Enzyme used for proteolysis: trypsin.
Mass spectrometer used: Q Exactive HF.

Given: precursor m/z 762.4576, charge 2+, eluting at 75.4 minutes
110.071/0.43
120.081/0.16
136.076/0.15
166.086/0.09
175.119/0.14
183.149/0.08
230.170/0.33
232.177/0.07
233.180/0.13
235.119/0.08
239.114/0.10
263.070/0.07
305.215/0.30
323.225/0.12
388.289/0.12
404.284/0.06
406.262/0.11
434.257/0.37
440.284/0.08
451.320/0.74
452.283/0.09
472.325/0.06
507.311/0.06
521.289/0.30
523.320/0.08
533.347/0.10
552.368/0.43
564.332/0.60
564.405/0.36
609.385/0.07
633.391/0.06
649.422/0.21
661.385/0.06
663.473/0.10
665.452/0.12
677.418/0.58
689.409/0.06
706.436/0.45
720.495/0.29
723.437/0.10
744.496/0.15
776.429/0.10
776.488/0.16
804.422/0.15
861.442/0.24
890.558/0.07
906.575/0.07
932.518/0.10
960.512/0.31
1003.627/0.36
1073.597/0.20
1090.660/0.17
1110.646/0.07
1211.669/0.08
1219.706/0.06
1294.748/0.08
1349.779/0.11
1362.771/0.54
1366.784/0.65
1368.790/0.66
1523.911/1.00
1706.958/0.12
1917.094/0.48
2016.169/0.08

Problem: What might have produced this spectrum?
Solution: (+304.21)-ESPWGVLK(+304.21) (high, 99%)

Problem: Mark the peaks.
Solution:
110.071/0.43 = unknown
120.081/0.16 = unknown
136.076/0.15 = unknown
166.086/0.09 = unknown
175.119/0.14 = unknown
183.149/0.08 = unknown
230.170/0.33 = unknown
232.177/0.07 = unknown
233.180/0.13 = unknown
235.119/0.08 = unknown
239.114/0.10 = unknown
263.070/0.07 = unknown
305.215/0.30 = cleaved tag
323.225/0.12 = unknown
388.289/0.12 = unknown
404.284/0.06 = unknown
406.262/0.11 = a1
434.257/0.37 = b1
440.284/0.08 = unknown
451.320/0.74 = y1
452.283/0.09 = unknown
472.325/0.06 = unknown
507.311/0.06 = unknown
521.289/0.30 = b2
523.320/0.08 = unknown
533.347/0.10 = unknown
552.368/0.43 = unknown
564.332/0.60 = unknown
564.405/0.36 = y2
609.385/0.07 = unknown
633.391/0.06 = unknown
649.422/0.21 = unknown
661.385/0.06 = unknown
663.473/0.10 = y3
665.452/0.12 = unknown
677.418/0.58 = unknown
689.409/0.06 = unknown
706.436/0.45 = unknown
720.495/0.29 = y4
723.437/0.10 = unknown
744.496/0.15 = unknown
776.429/0.10 = a4
776.488/0.16 = unknown
804.422/0.15 = b4
861.442/0.24 = b5
890.558/0.07 = unknown
906.575/0.07 = y5
932.518/0.10 = a6
960.512/0.31 = b6
1003.627/0.36 = y6
1073.597/0.20 = b7
1090.660/0.17 = y7
1110.646/0.07 = unknown
1211.669/0.08 = unknown
1219.706/0.06 = unknown
1294.748/0.08 = unknown
1349.779/0.11 = unknown
1362.771/0.54 = unknown
1366.784/0.65 = unknown
1368.790/0.66 = unknown
1523.911/1.00 = parent
1706.958/0.12 = unknown
1917.094/0.48 = unknown
2016.169/0.08 = unknown

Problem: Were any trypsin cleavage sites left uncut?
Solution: Zero missed sites.

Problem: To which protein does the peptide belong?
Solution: Histamine H1 receptor (Hrh1, P31390), residues 254 to 261; number of other genes with the same peptide: 1.

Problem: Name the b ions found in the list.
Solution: b1, b2, b4, b5, b6 and b7.

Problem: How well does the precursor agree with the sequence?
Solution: From the calculated m/z, 762.4575, an error of +0.1 ppm follows.